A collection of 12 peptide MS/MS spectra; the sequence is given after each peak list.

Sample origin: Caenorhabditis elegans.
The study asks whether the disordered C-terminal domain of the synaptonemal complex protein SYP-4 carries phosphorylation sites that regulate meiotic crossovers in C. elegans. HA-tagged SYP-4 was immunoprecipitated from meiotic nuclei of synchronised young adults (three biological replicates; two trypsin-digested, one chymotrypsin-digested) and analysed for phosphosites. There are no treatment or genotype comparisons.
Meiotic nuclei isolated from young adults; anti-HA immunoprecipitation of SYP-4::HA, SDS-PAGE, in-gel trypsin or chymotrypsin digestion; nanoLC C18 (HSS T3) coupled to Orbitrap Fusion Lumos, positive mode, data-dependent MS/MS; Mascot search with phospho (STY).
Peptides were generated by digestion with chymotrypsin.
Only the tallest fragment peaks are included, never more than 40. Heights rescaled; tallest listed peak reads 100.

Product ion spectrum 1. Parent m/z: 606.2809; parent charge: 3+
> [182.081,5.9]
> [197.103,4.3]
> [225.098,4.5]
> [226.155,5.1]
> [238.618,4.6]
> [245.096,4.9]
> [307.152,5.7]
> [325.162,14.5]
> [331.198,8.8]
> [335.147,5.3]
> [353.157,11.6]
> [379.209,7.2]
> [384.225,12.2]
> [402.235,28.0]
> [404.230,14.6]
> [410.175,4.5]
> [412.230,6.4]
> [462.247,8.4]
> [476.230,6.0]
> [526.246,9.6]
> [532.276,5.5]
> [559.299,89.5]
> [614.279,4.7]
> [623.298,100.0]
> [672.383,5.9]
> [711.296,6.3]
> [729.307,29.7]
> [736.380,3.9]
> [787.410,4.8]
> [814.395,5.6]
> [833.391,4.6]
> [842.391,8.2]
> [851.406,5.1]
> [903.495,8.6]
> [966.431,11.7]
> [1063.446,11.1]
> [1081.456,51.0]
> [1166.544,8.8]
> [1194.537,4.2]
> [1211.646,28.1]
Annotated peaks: 379.209 y3 +GRF, 526.246 y4 +M[Oxidation], 623.298 y5 +P, 736.380 y6 +I, 353.157 b4, 851.406 b9, 966.431 b10 +D, 1081.456 b11 +D, 1194.537 b12 +I, 462.247 y4-CH4SO, 559.299 y5-CH4SO, 672.383 y6-CH4SO, 787.410 y7-CH4SO, 335.147 b4-H2O, 833.391 b9-H2O, 1063.446 b11-H2O, 325.162 a4, 1166.544 a12, 197.103 SH-CO internal, 225.098 SH internal, 226.155 PK internal, 245.096 PM[Oxidation] internal, 614.279 PKDGTD internal
Candidates:
#1 GASHPKDGTDDIPM[Oxidation]GRF (highly likely)
Matched intensity: 67%
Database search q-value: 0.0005
Organism: Caenorhabditis elegans
Observed mass: 1815.821 Da

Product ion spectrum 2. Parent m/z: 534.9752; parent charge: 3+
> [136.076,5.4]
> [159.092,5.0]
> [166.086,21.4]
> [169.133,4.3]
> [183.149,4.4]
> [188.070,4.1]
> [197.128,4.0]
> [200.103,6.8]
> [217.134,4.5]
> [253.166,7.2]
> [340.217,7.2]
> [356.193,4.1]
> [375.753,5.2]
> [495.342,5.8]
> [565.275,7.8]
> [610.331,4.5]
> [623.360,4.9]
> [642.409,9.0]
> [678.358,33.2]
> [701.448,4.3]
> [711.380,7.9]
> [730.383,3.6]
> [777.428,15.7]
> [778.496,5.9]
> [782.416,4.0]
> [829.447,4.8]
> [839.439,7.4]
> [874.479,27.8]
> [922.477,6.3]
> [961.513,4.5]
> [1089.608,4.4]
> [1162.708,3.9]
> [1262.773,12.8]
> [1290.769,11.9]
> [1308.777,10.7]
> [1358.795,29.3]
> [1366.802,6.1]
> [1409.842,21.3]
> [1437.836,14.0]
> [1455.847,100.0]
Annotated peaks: 166.086 y1 +F, 565.275 y5, 678.358 y6 +L, 777.428 y7 +V, 874.479 y8 +P, 961.513 y9 +S, 1089.608 y10 +K, 623.360 y11^2 +R, 1358.795 y12 +I, 1455.847 y13 +P, 642.409 b5, 1366.802 b12, 1437.836 b13 +A, 217.134 a2, 1409.842 a13, 169.133 PV-CO internal, 197.128 PV internal, 495.342 PIRK internal
Candidates:
#1 FPIRKSPVLRDGAF (almost certain)
Matched intensity: 70%
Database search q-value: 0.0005
Organism: Caenorhabditis elegans
Observed mass: 1601.904 Da

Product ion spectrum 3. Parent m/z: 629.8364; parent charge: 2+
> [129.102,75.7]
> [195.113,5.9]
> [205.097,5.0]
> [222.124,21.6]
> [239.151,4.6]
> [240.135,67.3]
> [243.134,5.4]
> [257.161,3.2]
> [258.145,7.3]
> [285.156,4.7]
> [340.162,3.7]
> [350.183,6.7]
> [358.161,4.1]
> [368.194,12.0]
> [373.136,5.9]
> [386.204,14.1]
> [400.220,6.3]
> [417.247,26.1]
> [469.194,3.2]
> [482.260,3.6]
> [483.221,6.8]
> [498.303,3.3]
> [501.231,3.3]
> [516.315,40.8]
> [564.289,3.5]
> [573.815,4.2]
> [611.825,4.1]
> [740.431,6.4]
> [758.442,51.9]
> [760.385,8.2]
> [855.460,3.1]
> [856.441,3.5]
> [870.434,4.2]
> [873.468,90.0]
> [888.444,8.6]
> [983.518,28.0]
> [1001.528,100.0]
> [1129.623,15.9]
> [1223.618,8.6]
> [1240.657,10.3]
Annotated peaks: 417.247 y3 +REL, 516.315 y4 +V, 758.442 y6 +EI, 873.468 y7 +D, 1001.528 y8 +Q, 1129.623 y9 +K, 258.145 b2 +EK, 386.204 b3 +Q, 501.231 b4 +D, 564.289 b9^2, 243.134 y2-H2O, 400.220 y3-NH3, 498.303 y4-H2O, 740.431 y6-H2O, 855.460 y7-H2O, 856.441 y7-NH3, 983.518 y8-H2O, 240.135 b2-H2O, 368.194 b3-H2O, 483.221 b4-H2O, 257.161 KQ internal, 358.161 DEI internal, 373.136 QDE internal
Candidates:
#1 EKQDEIVREL (almost certain)
Matched intensity: 74%
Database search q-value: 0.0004
Organism: Caenorhabditis elegans
Observed mass: 1257.658 Da

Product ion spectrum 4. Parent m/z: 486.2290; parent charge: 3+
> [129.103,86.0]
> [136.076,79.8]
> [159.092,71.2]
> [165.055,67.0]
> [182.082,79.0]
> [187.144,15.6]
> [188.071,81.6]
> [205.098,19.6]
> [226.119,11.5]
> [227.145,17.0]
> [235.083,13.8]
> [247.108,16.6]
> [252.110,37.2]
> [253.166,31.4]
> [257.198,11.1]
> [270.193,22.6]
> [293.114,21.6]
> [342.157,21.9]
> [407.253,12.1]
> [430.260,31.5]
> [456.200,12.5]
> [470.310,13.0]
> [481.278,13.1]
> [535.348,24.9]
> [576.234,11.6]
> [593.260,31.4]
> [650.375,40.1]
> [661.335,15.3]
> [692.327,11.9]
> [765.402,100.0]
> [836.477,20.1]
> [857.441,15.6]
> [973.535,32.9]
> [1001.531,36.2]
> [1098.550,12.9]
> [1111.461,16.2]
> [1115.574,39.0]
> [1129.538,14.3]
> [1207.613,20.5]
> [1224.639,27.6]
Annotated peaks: 182.082 y1 +Y, 257.198 b2 +KK, 129.103 b2^2, 661.335 b6, 293.114 y2-H2O, 1129.538 b10-NH3, 136.076 imm. Y
Candidates:
#1 KKSAMDKNQDEY (highly likely)
Matched intensity: 24%
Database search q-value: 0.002
Organism: Caenorhabditis elegans
Observed mass: 1455.665 Da

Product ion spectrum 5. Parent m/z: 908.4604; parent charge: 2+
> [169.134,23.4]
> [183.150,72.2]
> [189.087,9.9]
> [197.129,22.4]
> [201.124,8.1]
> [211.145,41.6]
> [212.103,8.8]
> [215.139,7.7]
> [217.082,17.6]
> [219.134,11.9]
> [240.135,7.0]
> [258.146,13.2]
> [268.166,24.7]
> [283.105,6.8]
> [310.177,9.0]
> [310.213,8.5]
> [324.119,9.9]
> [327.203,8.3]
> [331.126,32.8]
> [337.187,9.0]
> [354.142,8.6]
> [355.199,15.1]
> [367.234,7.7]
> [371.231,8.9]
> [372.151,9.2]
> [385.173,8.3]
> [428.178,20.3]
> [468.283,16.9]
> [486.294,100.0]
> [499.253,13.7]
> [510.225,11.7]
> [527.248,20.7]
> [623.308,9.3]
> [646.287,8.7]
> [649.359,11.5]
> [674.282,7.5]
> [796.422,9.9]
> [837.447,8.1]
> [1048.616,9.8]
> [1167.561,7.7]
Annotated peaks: 219.134 y2 +SL, 486.294 y5 +PIG, 649.359 y6 +Y, 217.082 b2 +SE, 331.126 b3 +N, 428.178 b4 +P, 527.248 b5 +V, 796.422 b8 +IGV, 1167.561 b12, 201.124 y2-H2O, 258.146 y3-H2O, 371.231 y4-H2O, 468.283 y5-H2O, 510.225 b5-NH3, 623.308 b6-NH3, 189.087 a2, 499.253 a5, 169.134 PV-CO internal, 183.150 PI-CO internal, 197.129 PV internal, 211.145 PI internal, 212.103 NP internal, 268.166 PIG internal, 310.213 PVI internal, 355.199 PIGS internal, 367.234 PVIG internal, 372.151 EGNA internal
Candidates:
#1 SENPVIGVEGNAYPIGSL (highly likely)
Matched intensity: 84%
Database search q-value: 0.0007
Organism: Caenorhabditis elegans
Observed mass: 1814.906 Da

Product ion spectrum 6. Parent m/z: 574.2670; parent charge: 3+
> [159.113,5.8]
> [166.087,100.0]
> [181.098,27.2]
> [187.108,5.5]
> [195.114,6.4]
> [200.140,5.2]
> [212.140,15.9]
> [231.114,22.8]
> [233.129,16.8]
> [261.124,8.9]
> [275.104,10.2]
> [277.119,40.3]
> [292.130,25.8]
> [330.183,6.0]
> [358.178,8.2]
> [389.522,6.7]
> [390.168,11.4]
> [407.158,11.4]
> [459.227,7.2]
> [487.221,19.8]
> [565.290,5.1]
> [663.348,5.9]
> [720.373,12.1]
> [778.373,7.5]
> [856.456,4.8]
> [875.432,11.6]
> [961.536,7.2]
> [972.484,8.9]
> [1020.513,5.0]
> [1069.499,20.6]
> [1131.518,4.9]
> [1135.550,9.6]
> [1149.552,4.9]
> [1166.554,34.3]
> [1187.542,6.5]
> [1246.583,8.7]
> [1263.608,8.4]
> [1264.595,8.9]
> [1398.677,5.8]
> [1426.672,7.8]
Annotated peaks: 166.087 y1 +F, 292.130 b2 +YQ, 407.158 b3 +D, 663.348 b5 +KK, 1069.499 b8 +NYE, 1166.554 b9 +P, 1263.608 b10 +P, 1426.672 b11 +Y, 277.119 y2-H2O, 275.104 b2-NH3, 1246.583 b10-NH3, 1398.677 a11, 195.114 PP internal, 233.129 PY-CO internal, 261.124 PY internal, 358.178 PPY internal, 390.168 YEP internal, 487.221 YEPP internal
Candidates:
#1 YQDKKNYEPPYEF (almost certain)
Matched intensity: 64%
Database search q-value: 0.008
Organism: Caenorhabditis elegans
Observed mass: 1719.779 Da

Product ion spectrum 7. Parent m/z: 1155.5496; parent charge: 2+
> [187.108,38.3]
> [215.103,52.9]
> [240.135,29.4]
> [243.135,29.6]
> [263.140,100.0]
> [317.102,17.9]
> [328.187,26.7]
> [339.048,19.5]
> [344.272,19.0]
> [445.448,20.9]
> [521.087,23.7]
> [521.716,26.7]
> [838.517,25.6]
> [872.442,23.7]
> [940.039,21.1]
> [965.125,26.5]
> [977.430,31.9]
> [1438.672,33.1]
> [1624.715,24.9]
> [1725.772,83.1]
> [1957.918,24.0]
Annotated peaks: 263.140 y2 +PF, 1438.672 y13, 1624.715 y15 +AD, 1725.772 y16 +T, 215.103 b2 +DV, 328.187 b3 +L, 872.442 b8, 187.108 a2, 243.135 LE internal
Candidates:
#1 DVLEKTADEIRSSTGGVC[Carbamidomethyl]EPF (highly likely)
Matched intensity: 59%
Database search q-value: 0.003
Organism: Caenorhabditis elegans
Observed mass: 2309.085 Da

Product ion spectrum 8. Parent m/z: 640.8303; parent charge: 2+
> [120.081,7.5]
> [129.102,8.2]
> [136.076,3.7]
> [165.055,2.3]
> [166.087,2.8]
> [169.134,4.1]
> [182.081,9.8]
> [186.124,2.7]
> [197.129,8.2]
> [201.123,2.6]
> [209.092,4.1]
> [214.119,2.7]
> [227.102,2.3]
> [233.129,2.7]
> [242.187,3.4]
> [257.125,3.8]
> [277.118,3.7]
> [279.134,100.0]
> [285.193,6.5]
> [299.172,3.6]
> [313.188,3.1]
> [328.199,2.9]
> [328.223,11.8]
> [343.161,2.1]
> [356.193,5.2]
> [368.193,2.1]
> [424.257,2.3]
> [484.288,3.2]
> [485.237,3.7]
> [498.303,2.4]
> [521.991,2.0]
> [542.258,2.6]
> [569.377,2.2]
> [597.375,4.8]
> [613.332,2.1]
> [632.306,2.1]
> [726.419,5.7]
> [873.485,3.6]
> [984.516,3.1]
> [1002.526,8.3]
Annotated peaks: 182.081 y1 +Y, 279.134 y2 +P, 242.187 b2 +LK, 498.303 b5 +AAN, 597.375 b6 +V, 726.419 b7 +E, 873.485 b8 +F, 1002.526 b9 +E, 984.516 b9-H2O, 569.377 a6, 186.124 NV-CO internal, 209.092 EP-H2O internal, 214.119 NV internal, 227.102 EP internal, 257.125 AAN internal, 277.118 EF internal, 343.161 NVE internal, 356.193 AANV internal, 120.081 imm. F, 136.076 imm. Y
Candidates:
#1 LKAANVEFEPY (almost certain)
Matched intensity: 70%
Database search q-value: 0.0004
Organism: Caenorhabditis elegans
Observed mass: 1279.646 Da

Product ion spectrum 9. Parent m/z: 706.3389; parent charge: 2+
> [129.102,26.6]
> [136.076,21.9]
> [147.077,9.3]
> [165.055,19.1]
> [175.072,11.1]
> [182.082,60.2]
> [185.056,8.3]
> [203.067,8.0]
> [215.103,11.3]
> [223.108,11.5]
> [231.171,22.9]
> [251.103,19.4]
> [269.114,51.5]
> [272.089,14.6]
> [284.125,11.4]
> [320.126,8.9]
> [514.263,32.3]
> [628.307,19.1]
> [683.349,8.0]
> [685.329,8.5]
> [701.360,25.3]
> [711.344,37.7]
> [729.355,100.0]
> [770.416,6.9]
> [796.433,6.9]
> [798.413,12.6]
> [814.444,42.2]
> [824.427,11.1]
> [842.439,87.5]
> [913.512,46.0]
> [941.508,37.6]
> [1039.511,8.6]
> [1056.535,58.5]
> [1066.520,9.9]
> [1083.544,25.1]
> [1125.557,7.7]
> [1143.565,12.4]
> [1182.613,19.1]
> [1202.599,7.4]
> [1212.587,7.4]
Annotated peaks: 182.082 y1 +Y, 269.114 y2 +S, 514.263 b4, 628.307 b5 +N, 729.355 b6 +T, 842.439 b7 +L, 941.508 b8 +V, 1056.535 b9 +D, 1143.565 b10 +S, 251.103 y2-H2O, 711.344 b6-H2O, 824.427 b7-H2O, 1039.511 b9-NH3, 1125.557 b10-H2O, 1212.587 b11-H2O, 701.360 a6, 814.444 a7, 913.512 a8, 147.077 SS-CO internal, 175.072 SS internal, 185.056 DS-H2O internal, 203.067 DS internal, 215.103 VD internal, 136.076 imm. Y
Candidates:
#1 RLEDNTLVDSSY (almost certain)
Matched intensity: 77%
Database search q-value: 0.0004
Organism: Caenorhabditis elegans
Observed mass: 1410.663 Da

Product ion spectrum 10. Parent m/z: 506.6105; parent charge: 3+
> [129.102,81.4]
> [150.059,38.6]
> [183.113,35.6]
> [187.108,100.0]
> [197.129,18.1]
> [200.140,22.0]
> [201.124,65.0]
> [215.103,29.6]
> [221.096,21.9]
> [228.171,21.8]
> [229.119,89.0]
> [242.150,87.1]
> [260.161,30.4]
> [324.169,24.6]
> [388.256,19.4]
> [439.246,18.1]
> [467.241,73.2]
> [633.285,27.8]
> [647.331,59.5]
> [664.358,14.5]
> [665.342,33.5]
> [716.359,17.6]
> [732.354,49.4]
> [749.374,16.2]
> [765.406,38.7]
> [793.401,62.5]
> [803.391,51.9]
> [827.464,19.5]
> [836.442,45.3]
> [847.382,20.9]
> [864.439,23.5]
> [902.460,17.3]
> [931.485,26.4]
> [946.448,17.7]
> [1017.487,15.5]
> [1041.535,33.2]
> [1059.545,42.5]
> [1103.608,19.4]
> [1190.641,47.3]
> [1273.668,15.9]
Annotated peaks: 260.161 y2 +QL, 388.256 y3 +K, 1103.608 y11, 1190.641 y12 +S, 229.119 b2 +ID, 242.150 y2-H2O, 201.124 a2
Candidates:
#1 IDVSGSSAKDVAKQL (highly likely)
Matched intensity: 24%
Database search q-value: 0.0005
Organism: Caenorhabditis elegans
Observed mass: 1516.810 Da

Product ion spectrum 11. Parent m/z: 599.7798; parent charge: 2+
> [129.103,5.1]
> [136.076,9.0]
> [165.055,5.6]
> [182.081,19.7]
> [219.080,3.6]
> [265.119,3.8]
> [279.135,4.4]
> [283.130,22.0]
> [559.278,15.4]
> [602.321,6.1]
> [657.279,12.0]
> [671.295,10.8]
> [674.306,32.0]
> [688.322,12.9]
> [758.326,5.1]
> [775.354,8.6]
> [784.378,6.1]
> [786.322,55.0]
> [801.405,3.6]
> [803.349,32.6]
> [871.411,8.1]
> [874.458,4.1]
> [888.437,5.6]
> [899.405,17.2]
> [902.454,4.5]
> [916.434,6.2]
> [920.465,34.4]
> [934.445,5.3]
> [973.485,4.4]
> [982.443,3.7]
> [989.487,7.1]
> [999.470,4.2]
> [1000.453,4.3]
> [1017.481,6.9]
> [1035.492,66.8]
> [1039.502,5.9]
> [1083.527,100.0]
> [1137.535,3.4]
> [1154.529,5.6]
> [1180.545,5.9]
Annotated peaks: 182.081 y1 +Y, 283.130 y2 +T, 1083.527 y8, 559.278 b4, 674.306 b5 +D, 803.349 b6 +E, 916.434 b7 +I, 1017.481 b8 +T, 265.119 y2-H2O, 657.279 b5-NH3, 786.322 b6-NH3, 899.405 b7-NH3, 999.470 b8-H2O, 1000.453 b8-NH3, 219.080 a2, 775.354 a6, 888.437 a7, 989.487 a8, 136.076 imm. Y
Candidates:
#1 DMRRDEITY (almost certain)
Matched intensity: 63%
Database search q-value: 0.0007
Organism: Caenorhabditis elegans
Observed mass: 1197.545 Da

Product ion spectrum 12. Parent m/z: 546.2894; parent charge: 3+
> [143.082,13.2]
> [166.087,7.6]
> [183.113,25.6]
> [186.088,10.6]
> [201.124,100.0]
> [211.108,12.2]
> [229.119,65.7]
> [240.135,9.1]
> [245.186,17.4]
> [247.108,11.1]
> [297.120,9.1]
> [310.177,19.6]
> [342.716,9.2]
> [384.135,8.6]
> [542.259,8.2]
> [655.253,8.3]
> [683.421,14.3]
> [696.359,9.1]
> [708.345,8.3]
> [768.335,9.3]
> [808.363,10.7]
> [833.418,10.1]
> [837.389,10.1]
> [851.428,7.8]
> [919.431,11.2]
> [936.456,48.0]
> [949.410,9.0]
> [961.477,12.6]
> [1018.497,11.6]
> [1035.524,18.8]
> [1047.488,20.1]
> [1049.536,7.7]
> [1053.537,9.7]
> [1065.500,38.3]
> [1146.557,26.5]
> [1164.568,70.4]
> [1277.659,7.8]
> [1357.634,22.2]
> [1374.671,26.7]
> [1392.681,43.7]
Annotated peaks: 245.186 y2 +IL, 229.119 b2 +EV, 851.428 b7, 1164.568 b10 +QGQ, 1277.659 b11 +L, 1392.681 b12 +D, 211.108 b2-H2O, 310.177 b3-H2O, 696.359 b6-H2O, 833.418 b7-H2O, 961.477 b8-H2O, 1018.497 b9-H2O, 1146.557 b10-H2O, 1374.671 b12-H2O, 201.124 a2, 186.088 QG internal
Candidates:
#1 EVVEKEHQGQLDIL (highly likely)
Matched intensity: 57%
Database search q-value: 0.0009
Organism: Caenorhabditis elegans
Observed mass: 1635.846 Da